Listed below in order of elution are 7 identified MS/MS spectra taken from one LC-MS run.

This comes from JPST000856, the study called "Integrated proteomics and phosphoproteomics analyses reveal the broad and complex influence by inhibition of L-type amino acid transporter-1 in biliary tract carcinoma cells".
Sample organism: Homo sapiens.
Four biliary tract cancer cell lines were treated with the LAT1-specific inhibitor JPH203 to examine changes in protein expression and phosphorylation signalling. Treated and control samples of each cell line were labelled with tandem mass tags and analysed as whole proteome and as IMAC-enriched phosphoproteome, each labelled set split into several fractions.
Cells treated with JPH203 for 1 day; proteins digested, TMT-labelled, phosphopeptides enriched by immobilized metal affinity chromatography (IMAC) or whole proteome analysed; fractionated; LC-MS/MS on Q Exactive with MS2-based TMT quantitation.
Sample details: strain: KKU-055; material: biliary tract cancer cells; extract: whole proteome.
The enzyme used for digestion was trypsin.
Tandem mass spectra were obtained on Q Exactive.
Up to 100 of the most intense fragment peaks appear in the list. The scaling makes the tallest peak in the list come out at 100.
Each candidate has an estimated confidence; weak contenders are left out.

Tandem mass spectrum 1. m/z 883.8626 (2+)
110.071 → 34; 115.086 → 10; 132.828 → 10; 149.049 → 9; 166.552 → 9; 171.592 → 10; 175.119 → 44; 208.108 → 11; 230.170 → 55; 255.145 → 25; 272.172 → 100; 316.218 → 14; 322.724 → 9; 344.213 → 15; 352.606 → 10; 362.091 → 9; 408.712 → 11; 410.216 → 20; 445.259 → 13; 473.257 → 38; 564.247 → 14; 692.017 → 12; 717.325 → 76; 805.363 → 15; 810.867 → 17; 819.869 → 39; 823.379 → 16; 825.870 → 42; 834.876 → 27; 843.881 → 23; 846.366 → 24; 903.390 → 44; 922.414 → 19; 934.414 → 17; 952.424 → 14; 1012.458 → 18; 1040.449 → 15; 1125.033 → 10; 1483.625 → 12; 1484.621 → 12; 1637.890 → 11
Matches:
1. (tmt)-NEEDEGHSNSS(ph)PR (probable)
2. (tmt)-NEEDEGHSNS(ph)SPR (unlikely)
3. (tmt)-NEEDEGHS(ph)NSSPR (unlikely)
Precursor neutral mass: 1765.711 Da
Peak assignments, taking the likeliest candidate: 110.071: imm H, 175.119: y1, 230.170: cleaved tag, 255.145: y2-NH3, 272.172: y2, 316.218: a1, 344.213: b1, 445.259: a2, 473.257: b2, 564.247: b8^2, 717.325: b4, 823.379: y8-H3PO4, 834.876: precursor-H3PO4^2, 846.366: b5, 903.390: b6, 952.424: y9-H3PO4, 1012.458: a7, 1040.449: b7

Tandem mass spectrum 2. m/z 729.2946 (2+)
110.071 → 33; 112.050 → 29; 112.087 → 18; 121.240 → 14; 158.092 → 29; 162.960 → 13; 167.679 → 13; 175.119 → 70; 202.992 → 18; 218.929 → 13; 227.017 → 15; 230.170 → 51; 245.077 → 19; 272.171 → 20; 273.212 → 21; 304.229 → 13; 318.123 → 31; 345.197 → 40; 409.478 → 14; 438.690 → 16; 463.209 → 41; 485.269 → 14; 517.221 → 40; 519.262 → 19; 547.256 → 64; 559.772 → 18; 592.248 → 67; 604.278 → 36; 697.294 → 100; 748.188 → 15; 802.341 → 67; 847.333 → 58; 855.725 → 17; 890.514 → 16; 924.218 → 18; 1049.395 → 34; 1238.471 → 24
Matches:
1. (tmt)-DSDGM(ox)DEQC(cam)R (confident)
Precursor neutral mass: 1456.575 Da
Peak assignments: 112.087: imm R-NH3, 158.092: y1-NH3, 175.119: y1, 230.170: cleaved tag, 318.123: y2-NH3, 345.197: b1, 463.209: y3, 519.262: a3, 547.256: b3, 592.248: y4, 604.278: b4, 697.294: precursor-CH4SO^2, 802.341: b6-CH4SO, 847.333: y7-CH4SO, 1049.395: y9-CH4SO

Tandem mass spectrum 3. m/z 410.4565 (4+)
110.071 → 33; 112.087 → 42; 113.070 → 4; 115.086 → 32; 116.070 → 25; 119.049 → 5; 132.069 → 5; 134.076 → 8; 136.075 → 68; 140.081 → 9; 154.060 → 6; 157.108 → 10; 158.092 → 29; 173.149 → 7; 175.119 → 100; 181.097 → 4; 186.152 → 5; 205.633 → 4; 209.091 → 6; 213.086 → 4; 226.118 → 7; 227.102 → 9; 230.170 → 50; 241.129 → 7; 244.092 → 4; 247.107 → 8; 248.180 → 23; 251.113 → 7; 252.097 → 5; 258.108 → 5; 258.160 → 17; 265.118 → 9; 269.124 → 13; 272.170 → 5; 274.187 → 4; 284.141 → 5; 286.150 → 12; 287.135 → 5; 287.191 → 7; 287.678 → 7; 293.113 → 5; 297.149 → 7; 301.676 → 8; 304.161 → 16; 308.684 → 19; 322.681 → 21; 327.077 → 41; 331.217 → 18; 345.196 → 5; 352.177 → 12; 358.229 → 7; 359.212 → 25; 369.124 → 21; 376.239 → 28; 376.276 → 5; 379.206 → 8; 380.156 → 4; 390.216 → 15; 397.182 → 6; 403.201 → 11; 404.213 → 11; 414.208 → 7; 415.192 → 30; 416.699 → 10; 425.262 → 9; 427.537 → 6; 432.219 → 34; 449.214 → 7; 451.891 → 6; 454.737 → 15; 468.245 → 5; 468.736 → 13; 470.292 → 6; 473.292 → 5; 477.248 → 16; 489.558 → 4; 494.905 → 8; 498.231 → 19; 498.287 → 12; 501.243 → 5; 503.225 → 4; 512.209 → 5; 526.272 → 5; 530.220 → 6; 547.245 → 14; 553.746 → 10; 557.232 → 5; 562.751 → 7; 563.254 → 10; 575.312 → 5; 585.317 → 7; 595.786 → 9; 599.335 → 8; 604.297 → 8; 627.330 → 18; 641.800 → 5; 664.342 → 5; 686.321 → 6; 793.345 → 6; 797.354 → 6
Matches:
1. (tmt)-EREYERDQER (confident)
Precursor neutral mass: 1637.797 Da
Peak assignments: 112.087: imm R-NH3, 136.075: imm Y, 157.108: y1-H2O, 158.092: y1-NH3, 175.119: y1, 230.170: cleaved tag, 244.092: internal DQ, 258.108: internal QE, 258.160: b2^2, 265.118: internal EY-CO, 286.150: y2-H2O, 287.135: y2-NH3, 293.113: internal EY, 304.161: y2, 322.681: b3^2, 331.217: a1, 352.177: y5^2, 359.212: b1, 403.201: b7^3, 404.213: b4^2, 414.208: y3-H2O, 415.192: y3-NH3, 416.699: y6^2, 427.537: y9^3, 432.219: y3, 449.214: internal REY, 468.736: b5^2, 498.231: y7^2, 498.287: b2-NH3, 530.220: y4-NH3, 547.245: y4, 553.746: y8-H2O^2, 562.751: y8^2, 595.786: b7-NH3^2, 604.297: b7^2, 627.330: b3-NH3, 686.321: y5-NH3

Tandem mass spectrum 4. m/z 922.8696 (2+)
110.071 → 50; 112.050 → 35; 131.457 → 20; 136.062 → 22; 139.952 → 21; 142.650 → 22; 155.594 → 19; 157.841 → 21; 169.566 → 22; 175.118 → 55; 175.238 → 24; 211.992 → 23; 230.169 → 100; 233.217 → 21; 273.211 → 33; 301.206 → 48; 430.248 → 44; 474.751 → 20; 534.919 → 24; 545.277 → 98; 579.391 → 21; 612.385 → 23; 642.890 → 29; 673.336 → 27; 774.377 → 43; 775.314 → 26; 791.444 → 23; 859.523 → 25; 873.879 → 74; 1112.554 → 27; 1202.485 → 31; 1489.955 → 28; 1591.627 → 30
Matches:
1. (tmt)-AEDQTES(ph)SC(cam)ESHR (probable)
2. (tmt)-AEDQT(ph)ESSC(cam)ESHR (unlikely)
Precursor neutral mass: 1843.725 Da
Peak assignments, taking the likeliest candidate: 110.071: imm H, 175.118: y1, 230.169: cleaved tag, 273.211: a1, 301.206: b1, 430.248: b2, 545.277: b3, 673.336: b4, 774.377: b5, 775.314: y6, 873.879: precursor-H3PO4^2, 1202.485: y10-H3PO4

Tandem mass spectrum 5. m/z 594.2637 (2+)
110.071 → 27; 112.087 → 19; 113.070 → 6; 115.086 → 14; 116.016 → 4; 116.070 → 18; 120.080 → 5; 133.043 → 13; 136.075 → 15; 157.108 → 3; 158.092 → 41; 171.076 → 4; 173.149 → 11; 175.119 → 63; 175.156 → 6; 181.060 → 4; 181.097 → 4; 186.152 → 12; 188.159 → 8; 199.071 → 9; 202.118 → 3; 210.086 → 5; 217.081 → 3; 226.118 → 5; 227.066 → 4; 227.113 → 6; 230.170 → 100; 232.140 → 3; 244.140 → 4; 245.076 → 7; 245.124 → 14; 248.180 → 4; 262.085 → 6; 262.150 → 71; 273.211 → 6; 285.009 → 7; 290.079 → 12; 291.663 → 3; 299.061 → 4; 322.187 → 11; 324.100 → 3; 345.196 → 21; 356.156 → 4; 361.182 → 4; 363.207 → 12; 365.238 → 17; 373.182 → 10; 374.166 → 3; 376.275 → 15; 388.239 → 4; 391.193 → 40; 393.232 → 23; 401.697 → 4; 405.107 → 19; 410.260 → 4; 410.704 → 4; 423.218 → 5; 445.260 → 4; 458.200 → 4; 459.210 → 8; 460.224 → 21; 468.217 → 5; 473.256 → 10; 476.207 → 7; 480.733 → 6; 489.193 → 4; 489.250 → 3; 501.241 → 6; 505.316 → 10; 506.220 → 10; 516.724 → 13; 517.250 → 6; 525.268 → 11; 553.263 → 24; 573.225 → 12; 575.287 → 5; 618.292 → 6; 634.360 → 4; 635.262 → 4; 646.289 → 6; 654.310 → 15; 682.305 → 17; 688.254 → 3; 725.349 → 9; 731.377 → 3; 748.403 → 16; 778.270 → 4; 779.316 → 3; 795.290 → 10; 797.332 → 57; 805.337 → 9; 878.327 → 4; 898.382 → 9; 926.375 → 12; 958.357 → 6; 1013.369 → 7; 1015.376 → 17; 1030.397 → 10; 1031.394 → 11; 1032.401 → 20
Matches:
1. (tmt)-YC(cam)EDESR (confident)
Precursor neutral mass: 1186.513 Da
Peak assignments: 112.087: imm R-NH3, 133.043: imm C(cam), 136.075: imm Y, 157.108: y1-H2O, 158.092: y1-NH3, 175.119: y1, 230.170: cleaved tag, 244.140: y2-H2O, 245.124: y2-NH3, 262.150: y2, 365.238: a1, 373.182: y3-H2O, 374.166: y3-NH3, 391.193: y3, 393.232: b1, 405.107: internal C(cam)ED, 489.193: y4-NH3, 506.220: y4, 525.268: a2, 553.263: b2, 635.262: y5, 654.310: a3, 682.305: b3, 778.270: y6-NH3, 779.316: b4-H2O, 795.290: y6, 797.332: b4, 898.382: a5, 926.375: b5

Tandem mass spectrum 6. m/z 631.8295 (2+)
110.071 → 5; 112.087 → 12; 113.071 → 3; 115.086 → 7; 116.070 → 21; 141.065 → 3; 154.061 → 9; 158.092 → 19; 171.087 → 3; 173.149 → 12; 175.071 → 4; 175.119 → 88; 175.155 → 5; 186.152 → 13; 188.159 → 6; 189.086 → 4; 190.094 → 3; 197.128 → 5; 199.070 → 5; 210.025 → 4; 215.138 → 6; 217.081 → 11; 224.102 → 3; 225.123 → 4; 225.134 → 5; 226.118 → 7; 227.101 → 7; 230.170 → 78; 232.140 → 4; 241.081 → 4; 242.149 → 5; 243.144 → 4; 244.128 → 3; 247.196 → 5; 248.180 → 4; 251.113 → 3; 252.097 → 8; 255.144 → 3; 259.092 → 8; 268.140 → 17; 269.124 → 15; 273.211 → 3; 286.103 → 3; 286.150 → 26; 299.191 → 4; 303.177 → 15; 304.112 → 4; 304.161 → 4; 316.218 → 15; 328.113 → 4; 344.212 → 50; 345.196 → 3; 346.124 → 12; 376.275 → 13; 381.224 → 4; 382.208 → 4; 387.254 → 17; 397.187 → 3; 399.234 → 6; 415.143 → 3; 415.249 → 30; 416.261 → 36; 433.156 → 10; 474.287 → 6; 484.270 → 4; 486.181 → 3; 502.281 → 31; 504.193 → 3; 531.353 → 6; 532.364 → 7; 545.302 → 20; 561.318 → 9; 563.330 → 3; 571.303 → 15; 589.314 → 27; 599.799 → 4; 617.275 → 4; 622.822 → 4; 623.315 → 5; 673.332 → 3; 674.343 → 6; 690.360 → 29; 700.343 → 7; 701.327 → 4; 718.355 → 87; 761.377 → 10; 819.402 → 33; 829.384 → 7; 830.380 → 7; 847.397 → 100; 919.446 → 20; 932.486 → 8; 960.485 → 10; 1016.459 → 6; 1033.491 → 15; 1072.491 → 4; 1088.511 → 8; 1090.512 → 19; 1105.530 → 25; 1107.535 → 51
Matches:
1. (tmt)-NASSEEIQR (confident)
Precursor neutral mass: 1261.644 Da
Peak assignments: 112.087: imm R-NH3, 158.092: y1-NH3, 175.071: internal SS, 175.119: y1, 189.086: internal SE-CO, 199.070: internal SE-H2O, 217.081: internal SE, 230.170: cleaved tag, 241.081: internal EE-H2O, 242.149: internal IQ, 259.092: internal EE, 286.103: internal SSE-H2O, 286.150: y2-NH3, 303.177: y2, 304.112: internal SSE, 316.218: a1, 328.113: internal SEE-H2O, 344.212: b1, 346.124: internal SEE, 387.254: a2, 399.234: y3-NH3, 415.249: b2, 416.261: y3, 433.156: internal SSEE, 474.287: a3, 484.270: b3-H2O, 502.281: b3, 545.302: y4, 561.318: a4, 571.303: b4-H2O, 589.314: b4, 622.822: precursor-H2O^2, 623.315: precursor-NH3^2, 674.343: y5, 690.360: a5, 700.343: b5-H2O, 701.327: b5-NH3, 718.355: b5, 761.377: y6, 819.402: a6, 829.384: b6-H2O, 847.397: b6, 919.446: y8, 932.486: a7, 960.485: b7

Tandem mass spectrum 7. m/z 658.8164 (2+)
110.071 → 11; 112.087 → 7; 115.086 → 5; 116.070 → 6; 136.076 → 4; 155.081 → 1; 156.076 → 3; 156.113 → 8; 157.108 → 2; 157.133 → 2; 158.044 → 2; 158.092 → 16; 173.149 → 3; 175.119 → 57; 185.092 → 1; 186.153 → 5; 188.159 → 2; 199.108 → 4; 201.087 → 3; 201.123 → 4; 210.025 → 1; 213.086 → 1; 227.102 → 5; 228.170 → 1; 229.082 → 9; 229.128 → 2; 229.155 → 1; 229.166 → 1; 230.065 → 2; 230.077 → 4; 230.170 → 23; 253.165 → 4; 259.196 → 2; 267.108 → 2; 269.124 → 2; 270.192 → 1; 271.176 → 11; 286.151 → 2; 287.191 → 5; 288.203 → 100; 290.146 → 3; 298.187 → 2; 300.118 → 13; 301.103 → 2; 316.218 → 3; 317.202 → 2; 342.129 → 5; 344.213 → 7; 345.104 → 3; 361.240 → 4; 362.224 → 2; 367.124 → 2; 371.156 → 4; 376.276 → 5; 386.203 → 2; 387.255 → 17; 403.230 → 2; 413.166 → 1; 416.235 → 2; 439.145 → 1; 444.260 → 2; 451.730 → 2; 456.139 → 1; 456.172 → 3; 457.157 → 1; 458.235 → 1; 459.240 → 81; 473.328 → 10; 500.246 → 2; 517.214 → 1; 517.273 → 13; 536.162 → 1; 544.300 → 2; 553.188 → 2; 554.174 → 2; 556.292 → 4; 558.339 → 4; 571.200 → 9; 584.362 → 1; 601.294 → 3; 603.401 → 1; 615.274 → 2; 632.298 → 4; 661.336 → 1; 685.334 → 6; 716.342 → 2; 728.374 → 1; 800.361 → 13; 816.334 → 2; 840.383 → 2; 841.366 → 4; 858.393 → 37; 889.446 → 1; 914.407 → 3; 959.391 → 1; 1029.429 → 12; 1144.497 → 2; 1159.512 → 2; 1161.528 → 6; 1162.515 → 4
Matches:
1. (tmt)-GGDPEDNDIR (confident)
Precursor neutral mass: 1315.618 Da
Peak assignments: 112.087: imm R-NH3, 157.108: y1-H2O, 158.092: y1-NH3, 175.119: y1, 185.092: internal DP-CO, 199.108: internal PE-CO, 213.086: internal DP, 227.102: internal PE, 230.077: internal DN, 230.170: cleaved tag, 259.196: a1, 270.192: y2-H2O, 271.176: y2-NH3, 287.191: b1, 288.203: y2, 316.218: a2, 342.129: internal DPE, 344.213: b2, 345.104: internal DND, 386.203: y3-NH3, 403.230: y3, 456.172: internal PEDN, 457.157: internal DPED, 459.240: b3, 500.246: y4-NH3, 517.273: y4, 556.292: b4, 571.200: internal PEDND, 615.274: y5-NH3, 632.298: y5, 685.334: b5, 800.361: b6, 840.383: y7-H2O, 841.366: y7-NH3, 858.393: y7, 914.407: b7, 1029.429: b8